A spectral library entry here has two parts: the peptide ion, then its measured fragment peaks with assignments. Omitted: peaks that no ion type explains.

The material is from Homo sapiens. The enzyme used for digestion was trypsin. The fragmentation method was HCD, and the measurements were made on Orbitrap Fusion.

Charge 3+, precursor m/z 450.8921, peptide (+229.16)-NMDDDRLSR
705.304, 20 = b4 / 590.275, 19 = b3 / 475.251, 9 = b2 / 381.199, 14 = y6^2+ / 375.236, 16 = y3 / 344.212, 17 = b1 /
323.684, 74 = y5^2+ / 315.173, 7 = y5-NH3^2+ / 266.171, 29 = y4^2+ / 262.150, 15 = y2 / 230.170, 100 = intact tag / 175.118, 45 = y1 /
158.092, 12 = y1-NH3
How sure: confident, 99%